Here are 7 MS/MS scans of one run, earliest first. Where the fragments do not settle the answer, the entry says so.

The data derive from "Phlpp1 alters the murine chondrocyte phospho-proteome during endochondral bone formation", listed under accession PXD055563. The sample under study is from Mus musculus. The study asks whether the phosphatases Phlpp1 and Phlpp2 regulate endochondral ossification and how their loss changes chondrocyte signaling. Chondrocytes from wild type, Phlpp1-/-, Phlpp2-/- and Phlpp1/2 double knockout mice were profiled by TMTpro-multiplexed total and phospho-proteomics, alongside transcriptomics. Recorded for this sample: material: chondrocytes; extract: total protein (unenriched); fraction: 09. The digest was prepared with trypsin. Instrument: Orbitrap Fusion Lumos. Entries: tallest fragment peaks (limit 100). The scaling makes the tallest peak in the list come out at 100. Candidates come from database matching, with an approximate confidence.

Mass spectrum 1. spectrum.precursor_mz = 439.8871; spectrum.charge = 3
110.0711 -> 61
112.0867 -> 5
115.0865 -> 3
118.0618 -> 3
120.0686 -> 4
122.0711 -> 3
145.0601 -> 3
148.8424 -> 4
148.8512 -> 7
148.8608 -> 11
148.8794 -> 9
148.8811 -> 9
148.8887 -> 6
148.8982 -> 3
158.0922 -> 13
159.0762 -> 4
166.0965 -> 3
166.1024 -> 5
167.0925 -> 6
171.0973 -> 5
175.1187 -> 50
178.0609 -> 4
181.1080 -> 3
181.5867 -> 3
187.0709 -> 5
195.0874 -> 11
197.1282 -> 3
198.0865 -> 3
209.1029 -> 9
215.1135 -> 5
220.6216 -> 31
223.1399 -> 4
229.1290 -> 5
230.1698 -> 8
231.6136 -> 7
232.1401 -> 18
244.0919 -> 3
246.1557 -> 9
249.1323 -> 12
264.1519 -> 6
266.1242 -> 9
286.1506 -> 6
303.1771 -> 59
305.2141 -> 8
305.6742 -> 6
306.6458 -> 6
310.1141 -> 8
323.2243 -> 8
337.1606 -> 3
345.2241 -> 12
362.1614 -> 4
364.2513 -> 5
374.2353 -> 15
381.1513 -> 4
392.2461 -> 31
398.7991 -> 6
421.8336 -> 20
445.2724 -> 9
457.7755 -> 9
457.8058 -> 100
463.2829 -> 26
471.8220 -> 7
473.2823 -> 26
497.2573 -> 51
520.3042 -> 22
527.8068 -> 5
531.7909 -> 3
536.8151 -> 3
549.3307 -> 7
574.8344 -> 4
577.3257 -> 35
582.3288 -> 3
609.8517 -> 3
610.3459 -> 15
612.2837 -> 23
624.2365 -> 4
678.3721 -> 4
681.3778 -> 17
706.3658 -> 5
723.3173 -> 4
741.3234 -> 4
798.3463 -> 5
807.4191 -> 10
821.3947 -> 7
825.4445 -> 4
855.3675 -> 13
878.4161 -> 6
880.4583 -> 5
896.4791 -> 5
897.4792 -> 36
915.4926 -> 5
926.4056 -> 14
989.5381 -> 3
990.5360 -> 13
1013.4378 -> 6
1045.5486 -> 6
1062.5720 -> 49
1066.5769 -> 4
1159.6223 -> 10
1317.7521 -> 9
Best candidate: no confident match

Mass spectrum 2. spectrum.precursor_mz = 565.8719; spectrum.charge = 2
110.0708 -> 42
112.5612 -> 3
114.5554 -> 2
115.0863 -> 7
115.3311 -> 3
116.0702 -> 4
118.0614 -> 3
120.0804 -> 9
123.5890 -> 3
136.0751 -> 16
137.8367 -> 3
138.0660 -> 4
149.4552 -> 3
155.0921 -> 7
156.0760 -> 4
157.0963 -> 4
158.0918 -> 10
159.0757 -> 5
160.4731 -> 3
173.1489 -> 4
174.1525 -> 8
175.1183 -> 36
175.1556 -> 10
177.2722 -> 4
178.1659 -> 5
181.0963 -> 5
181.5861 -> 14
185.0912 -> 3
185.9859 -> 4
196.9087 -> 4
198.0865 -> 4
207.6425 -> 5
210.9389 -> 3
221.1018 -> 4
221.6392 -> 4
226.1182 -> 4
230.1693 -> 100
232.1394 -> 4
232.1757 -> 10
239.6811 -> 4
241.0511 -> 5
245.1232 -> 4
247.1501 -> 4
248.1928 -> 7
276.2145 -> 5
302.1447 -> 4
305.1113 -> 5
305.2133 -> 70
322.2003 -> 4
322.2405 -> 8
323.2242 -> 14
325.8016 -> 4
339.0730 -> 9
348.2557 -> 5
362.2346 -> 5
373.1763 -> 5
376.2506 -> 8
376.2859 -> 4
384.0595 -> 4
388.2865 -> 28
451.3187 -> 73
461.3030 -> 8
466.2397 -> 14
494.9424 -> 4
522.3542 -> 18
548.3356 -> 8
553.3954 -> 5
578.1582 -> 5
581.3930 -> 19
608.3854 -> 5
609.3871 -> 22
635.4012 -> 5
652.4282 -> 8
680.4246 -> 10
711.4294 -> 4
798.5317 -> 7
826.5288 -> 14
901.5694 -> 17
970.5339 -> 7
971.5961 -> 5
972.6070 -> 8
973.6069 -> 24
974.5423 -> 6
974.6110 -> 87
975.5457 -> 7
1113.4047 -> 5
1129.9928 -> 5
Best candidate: unknown

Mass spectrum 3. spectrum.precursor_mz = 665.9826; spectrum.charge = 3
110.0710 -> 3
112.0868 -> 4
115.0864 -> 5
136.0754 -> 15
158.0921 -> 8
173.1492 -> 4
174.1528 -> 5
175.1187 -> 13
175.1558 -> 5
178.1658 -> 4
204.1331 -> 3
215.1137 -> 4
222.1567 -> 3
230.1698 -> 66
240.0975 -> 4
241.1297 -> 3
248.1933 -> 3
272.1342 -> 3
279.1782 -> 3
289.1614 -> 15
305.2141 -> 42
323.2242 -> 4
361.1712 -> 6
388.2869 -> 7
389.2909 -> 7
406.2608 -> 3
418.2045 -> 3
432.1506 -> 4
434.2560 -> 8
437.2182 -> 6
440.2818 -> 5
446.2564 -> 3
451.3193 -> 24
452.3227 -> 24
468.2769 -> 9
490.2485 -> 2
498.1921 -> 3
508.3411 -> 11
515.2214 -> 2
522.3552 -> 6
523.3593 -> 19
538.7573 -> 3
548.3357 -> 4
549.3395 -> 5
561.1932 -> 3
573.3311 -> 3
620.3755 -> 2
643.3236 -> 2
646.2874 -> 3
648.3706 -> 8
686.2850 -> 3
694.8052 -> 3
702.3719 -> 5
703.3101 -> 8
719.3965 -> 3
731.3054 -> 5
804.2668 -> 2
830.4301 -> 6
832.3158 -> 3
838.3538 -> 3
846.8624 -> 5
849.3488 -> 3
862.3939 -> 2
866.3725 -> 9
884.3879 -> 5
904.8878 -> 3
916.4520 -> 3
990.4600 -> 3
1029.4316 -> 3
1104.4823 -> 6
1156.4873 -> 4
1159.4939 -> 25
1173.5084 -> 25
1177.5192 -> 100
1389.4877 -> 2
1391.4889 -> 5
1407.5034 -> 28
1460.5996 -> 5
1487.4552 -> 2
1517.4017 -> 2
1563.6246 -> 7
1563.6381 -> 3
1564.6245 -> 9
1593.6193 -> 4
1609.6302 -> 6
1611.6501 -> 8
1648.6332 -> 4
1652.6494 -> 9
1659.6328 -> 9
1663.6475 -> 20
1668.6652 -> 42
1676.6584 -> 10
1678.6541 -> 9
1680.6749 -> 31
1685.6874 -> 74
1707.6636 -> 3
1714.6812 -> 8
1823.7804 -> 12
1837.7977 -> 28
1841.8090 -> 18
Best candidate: unassigned

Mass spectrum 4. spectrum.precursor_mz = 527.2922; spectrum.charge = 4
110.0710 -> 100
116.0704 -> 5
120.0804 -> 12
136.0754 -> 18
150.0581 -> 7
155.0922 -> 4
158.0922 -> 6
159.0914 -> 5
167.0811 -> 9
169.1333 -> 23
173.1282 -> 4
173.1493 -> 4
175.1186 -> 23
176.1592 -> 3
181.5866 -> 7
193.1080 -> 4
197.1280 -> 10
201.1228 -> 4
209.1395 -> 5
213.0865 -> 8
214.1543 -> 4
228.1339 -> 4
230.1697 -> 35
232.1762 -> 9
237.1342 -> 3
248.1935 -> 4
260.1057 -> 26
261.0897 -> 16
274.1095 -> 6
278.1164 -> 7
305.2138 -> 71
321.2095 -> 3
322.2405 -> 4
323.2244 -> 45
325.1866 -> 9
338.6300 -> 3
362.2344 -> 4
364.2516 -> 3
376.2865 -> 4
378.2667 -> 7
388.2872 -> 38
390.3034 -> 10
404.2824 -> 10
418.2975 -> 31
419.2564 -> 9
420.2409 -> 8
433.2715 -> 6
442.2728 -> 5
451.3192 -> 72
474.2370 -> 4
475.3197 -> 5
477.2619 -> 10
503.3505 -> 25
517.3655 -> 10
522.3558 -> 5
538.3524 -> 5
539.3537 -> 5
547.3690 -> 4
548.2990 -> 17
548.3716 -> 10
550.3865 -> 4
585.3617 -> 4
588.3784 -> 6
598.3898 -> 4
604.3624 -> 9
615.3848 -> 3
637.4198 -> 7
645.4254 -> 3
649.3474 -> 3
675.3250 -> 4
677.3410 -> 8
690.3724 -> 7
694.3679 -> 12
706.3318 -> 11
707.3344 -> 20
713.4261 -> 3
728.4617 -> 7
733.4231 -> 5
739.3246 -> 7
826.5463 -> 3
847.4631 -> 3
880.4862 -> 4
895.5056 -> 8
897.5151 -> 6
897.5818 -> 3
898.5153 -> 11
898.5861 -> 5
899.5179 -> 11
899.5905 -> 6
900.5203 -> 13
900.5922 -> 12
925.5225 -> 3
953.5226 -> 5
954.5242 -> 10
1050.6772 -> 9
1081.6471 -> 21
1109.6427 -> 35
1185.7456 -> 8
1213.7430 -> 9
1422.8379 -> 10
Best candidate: no confident match

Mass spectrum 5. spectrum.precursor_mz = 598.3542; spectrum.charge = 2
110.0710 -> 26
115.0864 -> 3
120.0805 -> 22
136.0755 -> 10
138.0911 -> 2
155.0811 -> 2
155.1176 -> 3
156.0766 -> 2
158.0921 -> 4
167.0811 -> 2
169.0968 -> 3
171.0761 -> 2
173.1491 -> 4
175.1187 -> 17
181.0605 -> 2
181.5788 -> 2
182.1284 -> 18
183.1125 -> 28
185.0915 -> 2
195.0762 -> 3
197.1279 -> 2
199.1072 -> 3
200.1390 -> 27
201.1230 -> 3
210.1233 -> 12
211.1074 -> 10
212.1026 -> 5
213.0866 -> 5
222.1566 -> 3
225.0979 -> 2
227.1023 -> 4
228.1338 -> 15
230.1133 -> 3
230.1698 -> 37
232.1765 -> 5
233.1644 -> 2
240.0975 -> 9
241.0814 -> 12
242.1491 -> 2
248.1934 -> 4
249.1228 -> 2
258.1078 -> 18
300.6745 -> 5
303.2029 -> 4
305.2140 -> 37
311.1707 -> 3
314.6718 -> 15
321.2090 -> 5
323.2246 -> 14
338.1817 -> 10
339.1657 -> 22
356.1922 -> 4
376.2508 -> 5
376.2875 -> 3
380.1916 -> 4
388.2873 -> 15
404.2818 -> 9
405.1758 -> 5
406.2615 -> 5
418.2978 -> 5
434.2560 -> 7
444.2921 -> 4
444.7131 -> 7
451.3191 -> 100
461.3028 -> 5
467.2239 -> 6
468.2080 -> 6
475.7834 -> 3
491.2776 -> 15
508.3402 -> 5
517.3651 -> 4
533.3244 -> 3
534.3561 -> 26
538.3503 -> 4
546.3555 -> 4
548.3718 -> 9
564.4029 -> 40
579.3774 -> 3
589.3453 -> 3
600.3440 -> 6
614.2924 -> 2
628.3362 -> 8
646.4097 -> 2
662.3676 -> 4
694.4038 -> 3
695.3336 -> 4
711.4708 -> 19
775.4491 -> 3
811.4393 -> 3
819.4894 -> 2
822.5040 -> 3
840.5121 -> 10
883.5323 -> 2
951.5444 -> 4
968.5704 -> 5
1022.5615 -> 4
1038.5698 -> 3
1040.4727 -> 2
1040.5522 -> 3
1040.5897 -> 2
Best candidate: unidentified

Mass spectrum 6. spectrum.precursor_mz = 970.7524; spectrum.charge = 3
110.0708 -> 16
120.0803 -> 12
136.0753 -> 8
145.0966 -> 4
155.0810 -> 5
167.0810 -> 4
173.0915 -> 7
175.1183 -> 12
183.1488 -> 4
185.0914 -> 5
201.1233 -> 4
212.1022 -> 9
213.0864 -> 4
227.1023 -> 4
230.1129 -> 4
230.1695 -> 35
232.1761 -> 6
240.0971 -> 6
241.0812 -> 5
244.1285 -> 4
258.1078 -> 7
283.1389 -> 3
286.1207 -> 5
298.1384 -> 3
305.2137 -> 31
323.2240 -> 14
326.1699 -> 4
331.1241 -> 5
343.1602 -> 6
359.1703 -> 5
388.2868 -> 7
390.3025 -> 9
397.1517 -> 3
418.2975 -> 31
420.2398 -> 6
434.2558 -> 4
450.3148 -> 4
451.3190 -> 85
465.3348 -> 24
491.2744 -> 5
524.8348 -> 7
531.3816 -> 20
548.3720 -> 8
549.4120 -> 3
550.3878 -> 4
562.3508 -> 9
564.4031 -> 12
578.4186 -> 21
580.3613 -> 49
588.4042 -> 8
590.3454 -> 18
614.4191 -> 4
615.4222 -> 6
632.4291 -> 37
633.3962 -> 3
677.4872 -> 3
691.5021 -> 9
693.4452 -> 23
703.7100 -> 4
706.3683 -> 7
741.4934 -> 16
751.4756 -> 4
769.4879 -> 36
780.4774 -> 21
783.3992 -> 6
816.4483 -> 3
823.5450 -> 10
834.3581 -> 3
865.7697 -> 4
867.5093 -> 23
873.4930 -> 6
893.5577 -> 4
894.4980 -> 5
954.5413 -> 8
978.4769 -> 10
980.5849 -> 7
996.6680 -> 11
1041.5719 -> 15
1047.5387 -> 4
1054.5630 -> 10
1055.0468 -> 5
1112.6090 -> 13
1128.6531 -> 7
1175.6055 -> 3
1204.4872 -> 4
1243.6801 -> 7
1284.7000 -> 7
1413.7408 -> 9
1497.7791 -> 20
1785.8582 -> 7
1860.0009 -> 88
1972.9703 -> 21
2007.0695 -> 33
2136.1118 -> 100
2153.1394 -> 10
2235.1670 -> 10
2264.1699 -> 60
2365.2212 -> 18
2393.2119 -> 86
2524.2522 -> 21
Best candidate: no reliable match

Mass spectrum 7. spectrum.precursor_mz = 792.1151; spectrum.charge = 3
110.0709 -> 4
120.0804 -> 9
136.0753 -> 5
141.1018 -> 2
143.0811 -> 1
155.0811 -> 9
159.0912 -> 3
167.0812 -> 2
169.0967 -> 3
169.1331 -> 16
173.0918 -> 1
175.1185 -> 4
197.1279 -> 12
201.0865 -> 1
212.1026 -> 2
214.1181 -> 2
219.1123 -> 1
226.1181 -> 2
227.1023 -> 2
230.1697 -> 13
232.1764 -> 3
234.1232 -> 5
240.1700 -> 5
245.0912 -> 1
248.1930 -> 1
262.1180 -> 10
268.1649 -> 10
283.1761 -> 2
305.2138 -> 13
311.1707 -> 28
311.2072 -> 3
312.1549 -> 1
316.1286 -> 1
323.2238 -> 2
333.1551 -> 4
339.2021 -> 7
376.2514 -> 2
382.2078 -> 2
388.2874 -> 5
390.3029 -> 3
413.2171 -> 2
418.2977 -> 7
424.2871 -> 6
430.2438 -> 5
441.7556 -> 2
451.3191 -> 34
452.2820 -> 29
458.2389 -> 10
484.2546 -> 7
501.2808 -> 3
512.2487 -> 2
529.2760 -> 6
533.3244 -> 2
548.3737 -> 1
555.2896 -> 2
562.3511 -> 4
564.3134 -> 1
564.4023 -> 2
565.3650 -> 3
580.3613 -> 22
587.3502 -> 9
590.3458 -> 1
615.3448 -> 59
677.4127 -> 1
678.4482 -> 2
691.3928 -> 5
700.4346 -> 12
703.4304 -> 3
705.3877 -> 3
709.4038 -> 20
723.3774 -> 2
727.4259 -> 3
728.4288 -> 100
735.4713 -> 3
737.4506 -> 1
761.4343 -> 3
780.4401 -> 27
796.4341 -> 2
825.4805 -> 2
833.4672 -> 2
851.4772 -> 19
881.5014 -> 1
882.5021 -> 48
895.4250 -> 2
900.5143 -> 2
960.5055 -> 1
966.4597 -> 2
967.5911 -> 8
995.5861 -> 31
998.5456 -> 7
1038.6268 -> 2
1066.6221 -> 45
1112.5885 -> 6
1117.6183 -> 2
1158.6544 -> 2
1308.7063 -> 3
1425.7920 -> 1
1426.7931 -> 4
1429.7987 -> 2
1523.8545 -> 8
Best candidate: unidentified